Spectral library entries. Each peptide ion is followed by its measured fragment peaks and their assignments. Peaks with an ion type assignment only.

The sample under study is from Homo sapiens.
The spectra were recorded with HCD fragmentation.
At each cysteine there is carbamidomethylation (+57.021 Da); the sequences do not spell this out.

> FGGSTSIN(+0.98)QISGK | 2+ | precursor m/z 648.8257
120.081 100 imm. F
129.103 12 y1-18
130.086 5 y1-17
145.061 4 GS internal
147.113 8 y1
171.077 7 ST-18 internal
177.103 19 a2
186.124 4 y2-18
189.087 4 ST internal
201.123 4 SI internal
202.083 4 GGS internal
204.135 17 y2
205.098 45 b2
244.092 9 N(+0.98)Q internal
262.119 25 b3
291.167 58 y3
321.157 5 a4
331.141 13 b4-18
349.150 7 b4
357.178 8 IN(+0.98)Q internal
404.250 21 y4
432.188 4 b5-18
444.210 8 SIN(+0.98)Q internal
465.748 7 y9-18^2
514.301 4 y5-18
515.286 10 y5-17
532.311 21 y5
639.823 4 precursor-18^2
760.422 35 y7
765.346 4 b8
847.453 67 y8
948.501 46 y9
1035.532 13 y10
1092.558 25 y11
1131.567 6 y12-18
1149.574 32 y12
Confidence: 0.99

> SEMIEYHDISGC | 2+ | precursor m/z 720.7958
102.055 14 imm. E
104.053 15 imm. M
110.072 13 imm. H
133.043 14 imm. C(cam)
136.076 37 imm. Y
179.048 80 y1
189.087 77 a2
201.123 13 IS internal
217.082 100 b2
236.070 50 y2
258.144 12 ISG internal
323.102 26 y3
348.123 40 b3
416.157 8 YHD internal
545.195 9 EYHD internal
688.268 15 y6
851.326 18 y7
890.362 8 b7
962.368 8 y8-18
980.373 31 y8
1005.397 25 b8
1093.458 27 y9
1118.480 14 b9
1205.520 11 b10
1224.506 18 y10
Confidence: 0.99

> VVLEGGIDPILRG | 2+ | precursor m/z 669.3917
102.055 2 imm. E
171.149 36 a2
183.149 3 PI-28 internal
185.164 5 VL-28 internal
199.144 35 b2
201.123 3 ID-28 internal
211.143 2 PI internal
213.086 3 DP internal
213.159 3 VL internal
215.113 2 y2-17
215.139 9 LE-28 internal
228.134 1 GGI internal
229.118 2 ID internal
232.140 3 y2
243.133 8 LE internal
244.092 2 EGG internal
286.139 1 GID internal
300.154 2 LEG internal
312.227 4 b3
324.227 2 PIL internal
326.170 3 IDP internal
328.197 4 y3-17
343.161 3 GGID internal
345.224 3 y3
357.175 3 LEGG internal
458.307 1 y4
538.333 8 y5-17
555.312 1 b6
555.360 100 y5
653.359 2 y6-17
783.473 3 y7
840.493 7 y8
897.514 34 y9
1008.546 3 y10-18
1026.555 17 y10
1139.641 16 y11
Confidence: 0.99

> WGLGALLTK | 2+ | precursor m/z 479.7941
129.103 39 y1-18
130.087 26 y1-17
147.114 51 y1
159.093 87 imm. W
230.151 9 y2-18
242.152 12 LGA internal
244.110 34 b2
248.163 31 y2
355.236 4 LGAL internal
361.244 19 y3
471.280 84 precursor-17^2
474.329 9 y4
545.369 5 y5
584.382 4 y6-18
602.392 68 y6
715.476 39 y7
772.498 100 y8
Confidence: 0.99